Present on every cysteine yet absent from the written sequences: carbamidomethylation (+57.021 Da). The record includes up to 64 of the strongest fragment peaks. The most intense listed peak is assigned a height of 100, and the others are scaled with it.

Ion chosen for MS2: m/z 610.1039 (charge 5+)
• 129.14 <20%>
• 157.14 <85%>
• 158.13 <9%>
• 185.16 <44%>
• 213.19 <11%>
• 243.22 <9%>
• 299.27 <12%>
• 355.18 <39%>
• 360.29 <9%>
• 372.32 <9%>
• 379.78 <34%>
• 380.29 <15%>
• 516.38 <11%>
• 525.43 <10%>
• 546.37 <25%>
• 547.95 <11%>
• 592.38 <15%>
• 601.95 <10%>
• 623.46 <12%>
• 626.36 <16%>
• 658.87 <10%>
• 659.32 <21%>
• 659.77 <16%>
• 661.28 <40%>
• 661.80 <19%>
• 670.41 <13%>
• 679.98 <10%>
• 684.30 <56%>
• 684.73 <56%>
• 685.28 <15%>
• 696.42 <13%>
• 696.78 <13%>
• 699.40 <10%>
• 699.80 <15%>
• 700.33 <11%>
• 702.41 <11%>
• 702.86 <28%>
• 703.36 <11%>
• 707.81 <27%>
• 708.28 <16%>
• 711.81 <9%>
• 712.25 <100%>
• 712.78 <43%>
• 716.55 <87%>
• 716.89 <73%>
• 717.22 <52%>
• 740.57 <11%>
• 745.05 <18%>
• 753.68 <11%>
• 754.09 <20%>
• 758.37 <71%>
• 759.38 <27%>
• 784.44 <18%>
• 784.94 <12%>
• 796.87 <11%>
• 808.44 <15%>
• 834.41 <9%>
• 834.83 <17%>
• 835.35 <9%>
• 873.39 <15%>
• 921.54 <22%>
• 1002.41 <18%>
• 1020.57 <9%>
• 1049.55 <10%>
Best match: ALETMNKYDLSGRPLNIKEDPDGENAR
How sure: 0.99
Share of listed intensity explained: 26%; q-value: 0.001; Taxon: Homo sapiens; Measured neutral mass: 3045.483 Da; Stretches of unproven order: A1-L2, E3-R13, P14-K18, D22-E24, N25-R27
Marked peaks:
m/z 157.14: a2 or y1-H2O
m/z 185.16: b2
m/z 360.29: y3
m/z 379.78: y7^2
m/z 546.37: y5 or b5
m/z 661.28: y6
m/z 740.57: b13^2
m/z 758.37: y7
m/z 759.38: y7 isotope
m/z 784.44: y14^2
m/z 873.39: y8
m/z 1002.41: y9

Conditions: Sample origin: Homo sapiens. The proteins were cleaved with trypsin. Instrument: Orbitrap Fusion Lumos, HCD. Fragment masses are of low resolution, good to about 0.5 m/z.